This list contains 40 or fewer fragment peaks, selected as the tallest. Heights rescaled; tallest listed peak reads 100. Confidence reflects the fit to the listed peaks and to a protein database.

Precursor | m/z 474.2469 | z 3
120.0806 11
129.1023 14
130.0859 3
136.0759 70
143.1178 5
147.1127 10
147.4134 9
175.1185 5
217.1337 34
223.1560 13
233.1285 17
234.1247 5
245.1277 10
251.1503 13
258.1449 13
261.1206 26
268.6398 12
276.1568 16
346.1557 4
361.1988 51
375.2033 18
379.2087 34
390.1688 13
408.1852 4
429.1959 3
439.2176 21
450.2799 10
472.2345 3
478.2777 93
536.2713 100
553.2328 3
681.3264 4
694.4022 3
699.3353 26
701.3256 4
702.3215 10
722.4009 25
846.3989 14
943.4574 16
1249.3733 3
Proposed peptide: HIQVPFYPYEK, secure, 99%
Modified residues: none | Calculated monoisotopic mass: 1419.7187 Da | Precursor mass error: +0.1 ppm | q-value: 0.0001 | Species: Trichoplusia ni | Neutral mass: 1419.719 Da | Stretches of unproven order: H1-I2
What each peak is:
* 120.0806 = imm F
* 129.1023 = y1-H2O
* 130.0859 = y1-NH3
* 136.0759 = imm Y
* 147.1127 = y1
* 217.1337 = internal-PF-CO
* 223.1560 = a2
* 245.1277 = internal-PF
* 251.1503 = b2
* 258.1449 = y2-H2O
* 268.6398 = y4^2+
* 276.1568 = y2
* 361.1988 = b3-H2O
* 379.2087 = b3
* 390.1688 = internal-PYE
* 439.2176 = y3
* 450.2799 = a4
* 472.2345 = y7^2+
* 478.2777 = b4
* 536.2713 = y4
* 553.2328 = internal-YPYE
* 681.3264 = y5-H2O
* 694.4022 = a6
* 699.3353 = y5
* 722.4009 = b6
* 846.3989 = y6
* 943.4574 = y7

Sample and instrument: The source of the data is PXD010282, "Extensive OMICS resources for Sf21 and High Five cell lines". Organisms in this study: Spodoptera frugiperda and Trichoplusia ni. Sample conditions: strain: High Five; material: cells; extract: tryptic peptides, high pH reversed-phase prefractionated; method: MaxQuant Andromeda peak list, HCD FTMS. The sample was digested using trypsin. Charge deconvolution was applied to those fragments whose charge was readable.